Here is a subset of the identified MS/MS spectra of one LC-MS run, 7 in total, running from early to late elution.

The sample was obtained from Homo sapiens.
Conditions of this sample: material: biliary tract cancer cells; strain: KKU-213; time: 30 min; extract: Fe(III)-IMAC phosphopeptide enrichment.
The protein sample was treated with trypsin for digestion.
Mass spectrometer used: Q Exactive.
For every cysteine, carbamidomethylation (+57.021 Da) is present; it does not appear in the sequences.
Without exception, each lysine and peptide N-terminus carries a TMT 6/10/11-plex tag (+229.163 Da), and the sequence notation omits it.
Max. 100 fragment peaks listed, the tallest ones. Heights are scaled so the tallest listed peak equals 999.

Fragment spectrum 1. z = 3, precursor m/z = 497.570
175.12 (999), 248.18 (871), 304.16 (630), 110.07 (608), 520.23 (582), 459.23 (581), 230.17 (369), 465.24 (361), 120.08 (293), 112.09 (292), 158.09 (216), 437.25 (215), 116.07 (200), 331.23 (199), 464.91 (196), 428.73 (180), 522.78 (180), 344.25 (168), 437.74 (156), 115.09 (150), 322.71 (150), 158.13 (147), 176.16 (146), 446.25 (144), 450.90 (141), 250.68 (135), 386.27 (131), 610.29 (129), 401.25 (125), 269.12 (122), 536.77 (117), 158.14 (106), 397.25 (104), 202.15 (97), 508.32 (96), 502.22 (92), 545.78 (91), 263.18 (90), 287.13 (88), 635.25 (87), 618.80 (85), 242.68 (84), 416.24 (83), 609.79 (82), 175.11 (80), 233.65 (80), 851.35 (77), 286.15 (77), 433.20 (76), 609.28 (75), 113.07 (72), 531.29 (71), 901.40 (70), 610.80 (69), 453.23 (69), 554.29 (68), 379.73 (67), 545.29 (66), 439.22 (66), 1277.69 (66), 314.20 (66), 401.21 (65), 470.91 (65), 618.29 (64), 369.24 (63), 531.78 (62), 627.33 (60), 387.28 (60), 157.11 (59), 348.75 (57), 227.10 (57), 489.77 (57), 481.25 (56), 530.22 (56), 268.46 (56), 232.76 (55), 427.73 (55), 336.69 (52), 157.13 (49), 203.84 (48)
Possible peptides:
- RRFS[Phospho]DSEER [secure]
Annotated peaks: immonium R-NH3 = 112.09; immonium F = 120.08; y1-H2O+ = 157.11; y1-NH3+ = 158.09; y1+ = 175.12; intact tag = 230.17; b2-NH3++ = 263.18; y2-H2O+ = 286.15; y2-NH3+ = 287.13; y2+ = 304.16; b4-H3PO4++ = 379.73; b1+ = 386.27; y3+ = 433.20; b5-H3PO4++ = 437.25; precursor-H3PO4+++ = 464.91; y4-H2O+ = 502.22; y4+ = 520.23; b7-H3PO4++ = 545.29; y5+ = 635.25; y7-H3PO4+ = 851.35

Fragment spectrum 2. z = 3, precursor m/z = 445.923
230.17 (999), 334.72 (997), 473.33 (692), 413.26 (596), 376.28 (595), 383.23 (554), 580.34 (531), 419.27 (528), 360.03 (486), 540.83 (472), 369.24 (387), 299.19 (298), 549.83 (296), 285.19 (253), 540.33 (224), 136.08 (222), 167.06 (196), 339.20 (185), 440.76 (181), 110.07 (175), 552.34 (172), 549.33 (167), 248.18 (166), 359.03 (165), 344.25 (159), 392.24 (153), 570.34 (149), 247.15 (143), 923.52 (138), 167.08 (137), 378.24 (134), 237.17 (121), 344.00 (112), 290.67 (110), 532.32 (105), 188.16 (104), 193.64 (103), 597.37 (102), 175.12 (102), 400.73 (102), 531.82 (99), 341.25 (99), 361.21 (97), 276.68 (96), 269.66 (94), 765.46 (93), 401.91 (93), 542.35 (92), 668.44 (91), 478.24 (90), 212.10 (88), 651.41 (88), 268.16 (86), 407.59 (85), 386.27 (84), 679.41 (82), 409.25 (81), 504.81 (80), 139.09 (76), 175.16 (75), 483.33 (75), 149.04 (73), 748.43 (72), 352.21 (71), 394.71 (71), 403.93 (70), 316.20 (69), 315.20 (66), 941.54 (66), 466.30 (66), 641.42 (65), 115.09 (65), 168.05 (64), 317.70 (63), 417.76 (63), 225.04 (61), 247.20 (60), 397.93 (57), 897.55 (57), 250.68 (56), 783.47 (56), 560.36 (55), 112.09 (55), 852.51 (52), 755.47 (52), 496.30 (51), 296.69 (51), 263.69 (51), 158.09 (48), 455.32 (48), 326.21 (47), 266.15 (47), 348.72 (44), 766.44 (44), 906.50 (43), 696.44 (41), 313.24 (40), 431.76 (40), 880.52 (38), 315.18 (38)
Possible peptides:
- RPNVS[Phospho]PK [secure]
Annotated peaks: immonium R-NH3 = 112.09; b1++ = 193.64; intact tag = 230.17; y2++ = 237.17; b3-NH3++ = 290.67; b3++ = 299.19; b4++ = 348.72; y1+ = 376.28; b5-H3PO4++ = 383.23; b1+ = 386.27; precursor-H3PO4+++ = 413.26; b6-H3PO4++ = 431.76; y2-H2O+ = 455.32; b2-NH3+ = 466.30; y2+ = 473.33; b2+ = 483.33; y3-H3PO4+ = 542.35; b3-NH3+ = 580.34; b3+ = 597.37; y4-H3PO4+ = 641.42; a4+ = 668.44; b4-NH3+ = 679.41; b4+ = 696.44; b5-H3PO4+ = 765.46; y6-H3PO4+ = 852.51

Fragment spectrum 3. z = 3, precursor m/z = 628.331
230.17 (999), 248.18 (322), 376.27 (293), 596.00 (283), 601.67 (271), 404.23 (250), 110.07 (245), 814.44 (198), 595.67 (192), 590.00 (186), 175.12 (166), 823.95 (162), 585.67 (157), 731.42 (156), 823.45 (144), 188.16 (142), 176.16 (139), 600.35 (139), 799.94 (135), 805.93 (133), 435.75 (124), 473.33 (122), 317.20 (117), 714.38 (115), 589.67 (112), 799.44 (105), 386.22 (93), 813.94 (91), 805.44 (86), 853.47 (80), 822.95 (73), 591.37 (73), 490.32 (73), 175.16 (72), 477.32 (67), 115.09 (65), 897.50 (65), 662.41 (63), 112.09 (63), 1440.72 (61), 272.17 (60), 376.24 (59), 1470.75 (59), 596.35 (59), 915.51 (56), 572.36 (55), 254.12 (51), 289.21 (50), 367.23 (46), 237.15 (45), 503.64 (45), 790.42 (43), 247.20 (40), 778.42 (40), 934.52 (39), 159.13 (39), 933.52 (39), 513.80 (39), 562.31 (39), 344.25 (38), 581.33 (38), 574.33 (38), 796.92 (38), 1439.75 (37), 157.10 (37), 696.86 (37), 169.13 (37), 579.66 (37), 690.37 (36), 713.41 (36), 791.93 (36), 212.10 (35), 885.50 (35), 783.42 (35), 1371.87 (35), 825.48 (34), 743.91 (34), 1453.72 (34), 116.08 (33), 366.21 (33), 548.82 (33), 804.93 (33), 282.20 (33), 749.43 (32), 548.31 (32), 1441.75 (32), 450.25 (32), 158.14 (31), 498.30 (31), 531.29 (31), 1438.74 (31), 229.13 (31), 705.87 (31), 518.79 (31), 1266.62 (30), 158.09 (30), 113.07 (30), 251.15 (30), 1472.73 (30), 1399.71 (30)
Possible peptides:
- SSPVNRPS[Phospho]SATNK [probable]
- SSPVNRPSS[Phospho]ATNK [outside chance]
Annotated peaks, assuming the first: immonium R-NH3 = 112.09; intact tag = 230.17; y2-NH3++ = 237.15; a1+ = 289.21; b1+ = 317.20; y5-H2O++ = 366.21; a2+ = 376.24; y1+ = 376.27; b2-H2O+ = 386.22; b2+ = 404.23; b6++ = 435.75; y2+ = 490.32; b8-H3PO4++ = 518.79; b9-H3PO4++ = 562.31; a4+ = 572.36; y3-NH3+ = 574.33; y3+ = 591.37; precursor-H3PO4+++ = 595.67; precursor-H3PO4+++ M+1 = 596.00; b4+ = 600.35; y4+ = 662.41; y5-H2O+ = 731.42; y5+ = 749.43; b6-NH3+ = 853.47; y7-H3PO4+ = 915.51

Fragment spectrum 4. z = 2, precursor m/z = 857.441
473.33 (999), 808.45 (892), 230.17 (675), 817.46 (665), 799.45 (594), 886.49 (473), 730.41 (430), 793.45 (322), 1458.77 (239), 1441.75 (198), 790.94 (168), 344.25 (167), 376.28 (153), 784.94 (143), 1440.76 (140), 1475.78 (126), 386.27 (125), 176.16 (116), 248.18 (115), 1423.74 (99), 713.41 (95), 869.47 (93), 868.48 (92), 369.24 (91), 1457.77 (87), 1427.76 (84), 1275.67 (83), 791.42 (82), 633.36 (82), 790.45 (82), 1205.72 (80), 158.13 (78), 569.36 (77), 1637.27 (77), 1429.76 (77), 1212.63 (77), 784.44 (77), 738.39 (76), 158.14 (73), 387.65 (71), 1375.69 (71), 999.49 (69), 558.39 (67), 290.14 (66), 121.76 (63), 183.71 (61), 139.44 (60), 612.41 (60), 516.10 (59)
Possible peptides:
- RSLSGSS[Phospho]PCPK [probable]
- RSLSGS[Phospho]SPCPK [outside chance]
Annotated peaks, assuming the first: intact tag = 230.17; y1+ = 376.28; b1+ = 386.27; y2+ = 473.33; a3+ = 558.39; b3-NH3+ = 569.36; y3+ = 633.36; b5-NH3+ = 713.41; y4+ = 730.41; precursor-H3PO4++ = 808.45; b7-H3PO4+ = 886.49

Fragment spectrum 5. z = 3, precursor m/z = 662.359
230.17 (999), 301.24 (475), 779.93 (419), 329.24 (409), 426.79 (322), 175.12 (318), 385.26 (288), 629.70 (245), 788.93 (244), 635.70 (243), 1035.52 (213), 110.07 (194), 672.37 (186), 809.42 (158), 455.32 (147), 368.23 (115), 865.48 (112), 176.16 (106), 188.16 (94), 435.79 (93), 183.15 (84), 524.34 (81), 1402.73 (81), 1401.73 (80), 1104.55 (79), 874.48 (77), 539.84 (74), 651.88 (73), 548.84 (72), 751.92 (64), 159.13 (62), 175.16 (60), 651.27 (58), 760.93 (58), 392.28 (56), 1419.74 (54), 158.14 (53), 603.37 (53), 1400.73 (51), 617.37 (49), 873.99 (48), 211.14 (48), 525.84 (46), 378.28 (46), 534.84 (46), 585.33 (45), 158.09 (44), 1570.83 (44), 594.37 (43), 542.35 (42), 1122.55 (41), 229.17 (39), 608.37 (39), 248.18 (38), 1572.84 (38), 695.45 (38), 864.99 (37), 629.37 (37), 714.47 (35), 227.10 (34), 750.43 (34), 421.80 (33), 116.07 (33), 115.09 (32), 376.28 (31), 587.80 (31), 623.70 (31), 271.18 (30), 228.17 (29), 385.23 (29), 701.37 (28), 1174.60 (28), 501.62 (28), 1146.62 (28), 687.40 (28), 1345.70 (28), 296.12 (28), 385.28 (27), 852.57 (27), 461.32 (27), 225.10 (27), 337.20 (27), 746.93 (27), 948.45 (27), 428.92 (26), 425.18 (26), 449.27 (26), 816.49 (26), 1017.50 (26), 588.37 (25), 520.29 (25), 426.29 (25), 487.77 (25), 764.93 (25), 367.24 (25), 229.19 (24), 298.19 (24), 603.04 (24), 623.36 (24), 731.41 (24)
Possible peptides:
- VPKS[Phospho]PEHSAEPIR [secure]
Annotated peaks: immonium H = 110.07; y1-NH3+ = 158.09; y1+ = 175.12; int. PI-CO = 183.15; int. PI = 211.14; int. HS = 225.10; int. PE = 227.10; intact tag = 230.17; y2-NH3+ = 271.18; a1+ = 301.24; b1+ = 329.24; y3-H2O+ = 367.24; y3-NH3+ = 368.23; y3+ = 385.26; b3++ = 392.28; int. EHSA = 425.18; b2+ = 426.29; b4-H3PO4++ = 426.79; int. PK = 455.32; b6-H3PO4++ = 539.84; y5+ = 585.33; b7-H3PO4++ = 608.37; precursor-H3PO4+++ = 629.70; int. PEHSAE = 651.27; b8-H3PO4++ = 651.88; y6+ = 672.37; b9-H3PO4++ = 687.40; y11-H3PO4++ = 731.41; b10-H3PO4++ = 751.92; y12-H3PO4++ = 779.93; y7+ = 809.42; b4-H3PO4+ = 852.57; y9+ = 1035.52; y10-H3PO4+ = 1104.55; b8+ = 1400.73; b8+ M+1 = 1401.73; b8+ M+2 = 1402.73

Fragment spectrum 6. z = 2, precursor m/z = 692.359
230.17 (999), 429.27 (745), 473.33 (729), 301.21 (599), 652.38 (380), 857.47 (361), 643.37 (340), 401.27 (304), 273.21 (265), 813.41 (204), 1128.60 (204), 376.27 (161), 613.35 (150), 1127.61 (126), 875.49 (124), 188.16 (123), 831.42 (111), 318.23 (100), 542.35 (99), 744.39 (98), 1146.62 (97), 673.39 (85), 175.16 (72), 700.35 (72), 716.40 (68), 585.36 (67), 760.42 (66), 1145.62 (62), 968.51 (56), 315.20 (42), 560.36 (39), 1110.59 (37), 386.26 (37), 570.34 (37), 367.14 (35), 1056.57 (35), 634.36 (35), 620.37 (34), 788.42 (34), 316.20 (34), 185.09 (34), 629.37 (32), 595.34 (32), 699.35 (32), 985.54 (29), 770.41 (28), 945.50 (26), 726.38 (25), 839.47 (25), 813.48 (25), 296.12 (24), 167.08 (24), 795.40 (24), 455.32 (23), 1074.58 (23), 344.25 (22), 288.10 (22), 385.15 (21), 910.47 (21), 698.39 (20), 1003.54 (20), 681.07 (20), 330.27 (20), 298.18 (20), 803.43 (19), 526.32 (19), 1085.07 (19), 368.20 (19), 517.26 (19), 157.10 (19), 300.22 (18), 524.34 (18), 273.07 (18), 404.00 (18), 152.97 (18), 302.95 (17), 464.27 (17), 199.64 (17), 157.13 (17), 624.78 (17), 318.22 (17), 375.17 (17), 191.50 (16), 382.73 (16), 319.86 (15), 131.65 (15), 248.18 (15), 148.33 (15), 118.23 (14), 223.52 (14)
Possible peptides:
- AQPSMS[Phospho]PK [secure]
Annotated peaks: int. PS-CO = 157.10; int. PS-H2O = 167.08; int. PS = 185.09; intact tag = 230.17; a1+ = 273.21; b1+ = 301.21; y1+ = 376.27; a2+ = 401.27; b2+ = 429.27; y2-H2O+ = 455.32; y2+ = 473.33; b3+ = 526.32; y3-H3PO4+ = 542.35; a4+ = 585.36; b4-H2O+ = 595.34; b4+ = 613.35; precursor-H3PO4++ = 643.37; y4-H3PO4+ = 673.39; a5+ = 716.40; b5-H2O+ = 726.38; b5+ = 744.39; y5-H3PO4+ = 760.42; b6-H3PO4+ = 813.41; y6-H3PO4+ = 857.47; b7-H3PO4+ = 910.47

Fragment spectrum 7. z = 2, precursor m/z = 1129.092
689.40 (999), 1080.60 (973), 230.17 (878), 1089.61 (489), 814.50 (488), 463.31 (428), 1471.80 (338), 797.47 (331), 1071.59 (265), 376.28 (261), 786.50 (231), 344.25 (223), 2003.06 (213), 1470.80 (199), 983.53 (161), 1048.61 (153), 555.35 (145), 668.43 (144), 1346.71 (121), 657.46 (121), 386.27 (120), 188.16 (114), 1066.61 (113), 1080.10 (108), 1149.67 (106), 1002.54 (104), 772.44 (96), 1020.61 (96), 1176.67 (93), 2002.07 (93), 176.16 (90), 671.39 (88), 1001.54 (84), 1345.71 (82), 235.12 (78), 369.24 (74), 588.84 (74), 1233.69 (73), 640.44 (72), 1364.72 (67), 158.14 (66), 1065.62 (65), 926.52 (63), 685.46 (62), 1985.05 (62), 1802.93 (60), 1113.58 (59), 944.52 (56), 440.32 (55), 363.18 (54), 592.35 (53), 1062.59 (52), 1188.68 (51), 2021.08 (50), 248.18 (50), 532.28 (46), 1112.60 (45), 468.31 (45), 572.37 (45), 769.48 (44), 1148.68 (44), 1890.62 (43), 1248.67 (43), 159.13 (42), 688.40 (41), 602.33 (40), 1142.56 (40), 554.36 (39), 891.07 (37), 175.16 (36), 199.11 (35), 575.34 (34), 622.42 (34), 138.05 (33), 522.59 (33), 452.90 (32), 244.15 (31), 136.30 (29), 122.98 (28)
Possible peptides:
- RVSLEPHQGPGT[Phospho]PESK [secure]
Annotated peaks: intact tag = 230.17; int. PH = 235.12; int. PHQ = 363.18; y1+ = 376.28; b1+ = 386.27; y2+ = 463.31; b2-NH3+ = 468.31; b3-H2O+ = 554.36; b3-NH3+ = 555.35; b3+ = 572.37; b8++ = 588.84; y3+ = 592.35; a4+ = 657.46; b4-NH3+ = 668.43; y4-H2O+ = 671.39; b4+ = 685.46; y4+ = 689.40; y5-H3PO4+ = 772.44; a5+ = 786.50; b5-NH3+ = 797.47; b5+ = 814.50; y7-H3PO4+ = 926.52; y8-H3PO4+ = 983.53; a7+ = 1020.61; b7+ = 1048.61; precursor-H3PO4++ = 1080.10; a8+ = 1148.68; b8+ = 1176.67; b9+ = 1233.69; y11-H3PO4+ = 1345.71; y11-H3PO4+ M+1 = 1346.71; b12-H3PO4+ = 1470.80; b12-H3PO4+ M+1 = 1471.80